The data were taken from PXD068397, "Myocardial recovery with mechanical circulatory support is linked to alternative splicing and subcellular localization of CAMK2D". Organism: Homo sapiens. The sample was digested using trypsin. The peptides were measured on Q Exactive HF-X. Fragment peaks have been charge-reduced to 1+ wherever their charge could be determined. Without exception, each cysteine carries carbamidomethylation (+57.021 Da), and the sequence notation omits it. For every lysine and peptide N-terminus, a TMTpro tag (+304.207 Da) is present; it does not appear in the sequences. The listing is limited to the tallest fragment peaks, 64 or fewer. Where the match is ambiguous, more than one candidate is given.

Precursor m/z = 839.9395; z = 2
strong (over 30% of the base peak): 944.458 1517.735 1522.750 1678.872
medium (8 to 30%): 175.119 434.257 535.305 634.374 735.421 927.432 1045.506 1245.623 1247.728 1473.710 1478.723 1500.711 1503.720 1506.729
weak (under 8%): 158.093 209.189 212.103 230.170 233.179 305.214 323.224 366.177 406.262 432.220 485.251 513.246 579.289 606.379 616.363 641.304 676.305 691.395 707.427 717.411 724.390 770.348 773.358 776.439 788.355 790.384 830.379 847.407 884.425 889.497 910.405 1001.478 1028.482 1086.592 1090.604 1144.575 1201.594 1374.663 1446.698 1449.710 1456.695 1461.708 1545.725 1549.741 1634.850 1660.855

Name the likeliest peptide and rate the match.
ETVTPGPNFQER [confident]

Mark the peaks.
175.12,y1 +R
432.22,y3 +QE
579.29,y4 +F
790.38,y6 +PN
847.41,y7 +G
944.46,y8 +P
1045.51,y9 +T
1144.58,y10 +V
1245.62,y11 +T
434.26,b1 +E
535.31,b2 +T
634.37,b3 +V
735.42,b4 +T
889.50,b6 +PG
158.09,y1-17
676.31,y5-17
773.36,y6-17
830.38,y7-17
927.43,y8-17
1028.48,y9-17
616.36,b3-18
717.41,b4-18
406.26,a1
606.38,a3
707.43,a4
1678.87,parent
366.18,PGPN internal
513.25,PGPNF internal
641.30,PGPNFQ internal
305.21,cleaved tag

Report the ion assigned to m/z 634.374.
The ion observed at m/z 634.374 is b3. It represents the first 3 residues (ETV), charge 1+.

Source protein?
Palmdelphin (PALMD, Q9NP74), residues 275 to 286.

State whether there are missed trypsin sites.
No, none.